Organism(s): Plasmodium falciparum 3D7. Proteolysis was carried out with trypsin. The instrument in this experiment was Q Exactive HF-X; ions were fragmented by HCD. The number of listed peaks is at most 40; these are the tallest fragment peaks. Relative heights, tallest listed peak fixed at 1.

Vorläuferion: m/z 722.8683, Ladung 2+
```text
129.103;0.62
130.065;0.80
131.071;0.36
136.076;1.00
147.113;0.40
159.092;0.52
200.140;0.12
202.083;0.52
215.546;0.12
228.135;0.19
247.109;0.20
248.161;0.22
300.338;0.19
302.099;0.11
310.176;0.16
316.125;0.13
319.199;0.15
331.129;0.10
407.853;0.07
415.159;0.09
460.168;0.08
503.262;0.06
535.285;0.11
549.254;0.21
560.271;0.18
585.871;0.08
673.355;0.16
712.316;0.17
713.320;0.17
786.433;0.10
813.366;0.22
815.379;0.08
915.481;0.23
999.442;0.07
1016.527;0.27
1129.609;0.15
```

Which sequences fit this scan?
NSNLTEILSYYK 0.99

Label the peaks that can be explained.
y_1-H2O 129.103 | imm(Y) 136.076 | y_1 147.113 | b_2 202.083 | y_2 310.176 | b_3 316.125 | y_4 560.271 | y_5 673.355 | y_6 786.433 | y_7 915.481 | y_8 1016.527 | y_9 1129.609

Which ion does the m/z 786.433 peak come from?
The annotation at m/z 786.433 is y_6, which stands for the last 6 residues (ILSYYK), charge 1+.